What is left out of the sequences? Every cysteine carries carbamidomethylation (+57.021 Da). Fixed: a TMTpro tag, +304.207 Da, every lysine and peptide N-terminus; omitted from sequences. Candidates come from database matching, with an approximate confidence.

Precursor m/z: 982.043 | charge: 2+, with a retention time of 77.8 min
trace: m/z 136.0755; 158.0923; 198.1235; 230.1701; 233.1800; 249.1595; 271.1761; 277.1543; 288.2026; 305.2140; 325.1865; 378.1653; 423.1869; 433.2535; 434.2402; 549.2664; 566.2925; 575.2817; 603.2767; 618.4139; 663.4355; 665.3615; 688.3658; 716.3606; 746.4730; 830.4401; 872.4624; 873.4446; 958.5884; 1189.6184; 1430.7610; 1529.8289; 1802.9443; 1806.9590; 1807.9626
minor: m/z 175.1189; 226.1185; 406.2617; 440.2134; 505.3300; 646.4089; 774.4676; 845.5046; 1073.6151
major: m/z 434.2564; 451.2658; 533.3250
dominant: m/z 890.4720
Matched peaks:
175.1189: y1 +R
288.2026: y2 +L
451.2658: y3 +Y
566.2925: y4 +D
665.3615: y5 +V
890.4720: y7 +PQ
1189.6184: y10 +ALD
1430.7610: y12 +LQ
1529.8289: y13 +V
434.2564: b1 +E
533.3250: b2 +V
646.4089: b3 +L
774.4676: b4 +Q
845.5046: b5 +A
958.5884: b6 +L
1073.6151: b7 +D
158.0923: y1-NH3
271.1761: y2-NH3
433.2535: y3-H2O
434.2402: y3-NH3
549.2664: y4-NH3
872.4624: y7-H2O
873.4446: y7-NH3
406.2617: a1
505.3300: a2
618.4139: a3
746.4730: a4
198.1235: internal PQ-CO
226.1185: internal PQ
249.1595: internal YL-CO
277.1543: internal YL
325.1865: internal PQV
378.1653: internal VDY
440.2134: internal DPQV
603.2767: internal PQVDY
716.3606: internal PQVDYL
136.0755: Imm-Y
305.2140: cleaved tag
Putative peptide: EVLQALDPQVDYLR (very high)
Formula: C82[13C]7H144N20[15N]2O27; Calculated monoisotopic mass: 1962.0747 Da; Bond coverage: 12 of 13; Organism: Rattus norvegicus; Precursor neutral mass: 1962.071 Da; Order not fixed by the main ion series: P8-Q9

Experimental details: Taxonomy: Rattus norvegicus. Recorded for this sample: material: whole brain. The protein sample was treated with trypsin for digestion. Instrument: Orbitrap Fusion (fragmentation by HCD).